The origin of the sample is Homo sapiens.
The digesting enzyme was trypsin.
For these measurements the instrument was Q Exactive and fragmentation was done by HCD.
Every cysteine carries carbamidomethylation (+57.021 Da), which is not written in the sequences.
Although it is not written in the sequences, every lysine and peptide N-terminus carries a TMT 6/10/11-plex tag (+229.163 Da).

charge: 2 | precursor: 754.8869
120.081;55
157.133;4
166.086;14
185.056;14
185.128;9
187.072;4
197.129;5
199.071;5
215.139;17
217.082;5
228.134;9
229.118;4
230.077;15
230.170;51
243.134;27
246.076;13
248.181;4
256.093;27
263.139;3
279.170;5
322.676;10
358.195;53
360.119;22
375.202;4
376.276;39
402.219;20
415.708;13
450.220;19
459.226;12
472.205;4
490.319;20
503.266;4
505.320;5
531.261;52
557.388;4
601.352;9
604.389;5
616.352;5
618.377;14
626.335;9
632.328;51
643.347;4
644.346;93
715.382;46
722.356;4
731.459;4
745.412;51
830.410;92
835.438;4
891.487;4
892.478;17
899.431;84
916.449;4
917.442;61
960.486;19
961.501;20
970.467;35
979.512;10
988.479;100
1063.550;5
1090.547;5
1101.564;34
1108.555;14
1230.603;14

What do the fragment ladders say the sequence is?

The precursor's neutral mass is 1507.759 Da, given m/z 754.8869 and charge 2+.

Take a proton (1.007) as the start and read the b series from the N-terminus:
b2 402.219: +401.212 = a gap that may be D + G, after taking off the terminal +229.16 (this step gives no order)
b3 531.261: +129.042 = E
b4 644.346: +113.085 = L/I
b5 715.382: +71.036 = A
b6 830.410: +115.028 = D
b7 917.442: +87.032 = S
b8 988.479: +71.037 = A
b9 1101.564: +113.085 = L/I
b10 1230.603: +129.039 = E
Last b ion to whole peptide (MH+, less water): 260.15 = a gap that may be F + L/I (this step gives no order)

What the steps support is (401.212 Da)ELADSALE(260.15 Da); they leave the rest open. L stands for leucine or isoleucine, which have the same mass.

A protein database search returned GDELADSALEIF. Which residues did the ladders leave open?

(tmt)-GD weighs 401.211, for the gap of 401.212.
IF weighs 260.152, for the gap of 260.15.
Peptide mass: 1507.761 Da (calculated).

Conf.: 0.99
Assigned peaks:
ion	m/z
b8+	988.479
b4+	644.346
b6+	830.410
b7-H2O+	899.431
b7+	917.442
Imm-F	120.081
b3+	531.261
tag ion	230.170
b5+	715.382
b8-H2O+	970.467
b9+	1101.564
int EL	243.134
b2+	402.219
a8+	960.486
int EL-CO	215.139
y1+	166.086
b10+	1230.603
int LA	185.128
b4-H2O+	626.335
y2+	279.170
a4+	616.352
int LA-CO	157.133
a3+	503.266
int AD	187.072